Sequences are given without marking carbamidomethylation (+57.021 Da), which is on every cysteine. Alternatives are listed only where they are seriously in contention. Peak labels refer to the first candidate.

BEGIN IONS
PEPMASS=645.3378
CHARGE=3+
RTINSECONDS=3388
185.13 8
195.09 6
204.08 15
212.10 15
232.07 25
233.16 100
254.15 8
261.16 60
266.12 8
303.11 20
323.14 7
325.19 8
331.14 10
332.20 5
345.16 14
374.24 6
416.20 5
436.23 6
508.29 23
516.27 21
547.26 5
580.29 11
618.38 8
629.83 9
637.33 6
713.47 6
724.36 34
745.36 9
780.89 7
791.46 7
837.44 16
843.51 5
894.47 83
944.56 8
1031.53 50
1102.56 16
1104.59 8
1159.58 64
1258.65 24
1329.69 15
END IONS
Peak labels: 508.29: y4+, 637.33: y5+, 724.36: y6+, 837.44: y7+, 894.47: y8+, 1031.53: y9+, 516.27: y9++, 1102.56: y10+, 1159.58: y11+, 580.29: y11++, 1258.65: y12+, 629.83: y12++, 1329.69: y13+, 745.36: y14++, 780.89: y15++, 261.16: b2+, 374.24: b3+, 233.16: a2+, 185.13: internal LA, 195.09: internal HG, 204.08: internal AC-CO, 232.07: internal AC, 266.12: internal GAH, 303.11: internal ACA, 323.14: internal GAHG, 331.14: internal CAV, 332.20: internal FLA, 345.16: internal LAC, 416.20: internal LACA
Peptide: IFLACAVGAHGISEGYLR (confidence 0.99)
PTMs: only the fixed ones
Calculated monoisotopic mass: 1932.9880 Da
Matched intensity: 89%
Bond coverage: 13 of 17
From protein: Uncharacterized protein (LMXM_28_2890, E9B0B1)
Protein positions: 275-292
Taxon: Leishmania mexicana

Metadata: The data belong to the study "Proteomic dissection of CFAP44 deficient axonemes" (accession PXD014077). The sample comes from Leishmania mexicana MHOM/GT/2001/U1103. Conditions of this sample: strain: MHOM/GT/2001/U1103 Cas9 T7; material: flagellar skeletons (axonemes) of promastigotes; genotype: parental (Cas9 T7); extract: detergent- and salt-insoluble flagellar skeleton fraction. Peptides were produced with trypsin as the protease. Recorded with HCD fragmentation (instrument: Q Exactive).